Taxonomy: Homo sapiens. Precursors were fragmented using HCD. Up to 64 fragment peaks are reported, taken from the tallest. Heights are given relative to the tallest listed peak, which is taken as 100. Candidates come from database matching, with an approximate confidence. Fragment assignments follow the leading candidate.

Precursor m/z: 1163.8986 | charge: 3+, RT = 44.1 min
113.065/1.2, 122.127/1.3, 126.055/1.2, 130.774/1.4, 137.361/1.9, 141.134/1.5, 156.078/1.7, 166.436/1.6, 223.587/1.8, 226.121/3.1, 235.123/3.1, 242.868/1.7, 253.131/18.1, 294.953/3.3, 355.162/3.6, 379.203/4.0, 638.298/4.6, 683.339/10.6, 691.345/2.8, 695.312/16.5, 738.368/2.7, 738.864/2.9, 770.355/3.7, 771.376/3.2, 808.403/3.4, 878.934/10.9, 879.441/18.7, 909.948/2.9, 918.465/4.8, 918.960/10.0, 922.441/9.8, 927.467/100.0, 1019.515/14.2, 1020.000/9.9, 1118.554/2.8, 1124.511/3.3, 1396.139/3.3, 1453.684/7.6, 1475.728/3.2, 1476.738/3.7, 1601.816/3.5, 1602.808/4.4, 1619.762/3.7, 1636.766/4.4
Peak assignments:
y(1) +H	156.078
y(2) +P	253.131
y(6)	638.298
y(7) +G	695.312
y(8) +L	808.403
y(9) +N	922.441
y(14)	1475.728
y(14)^2	738.368
y(17)^2 +PPS	878.934
y(18)^2 +P	927.467
y(20)^2 +PS	1019.515
b(6)	683.339
b(15)	1636.766
y(18)-H2O^2	918.465
y(18)-NH3^2	918.960
b(15)-NH3	1619.762
internal QP	226.121
internal PQE	355.162
y(14)^2 isotope	738.864
y(17)^2 isotope	879.441
y(14) isotope	1476.738
Call: ISQPQEPELMNANPSPPPSPSQQINLGPSSNPH
Estimated confidence: fairly confident, 90%
Formula: C149H233N43O52S
Calculated monoisotopic mass: 3488.6630 Da
Mass error: +3.1 ppm
Share of listed intensity explained: 78%
Cleavages seen: 11 of 32
Organism: Homo sapiens
Measured neutral mass: 3488.674 Da
Order not shown by the fragments: I1-E6, P7-N13, P14-S15, P17-S19, P20-I24, P28-N31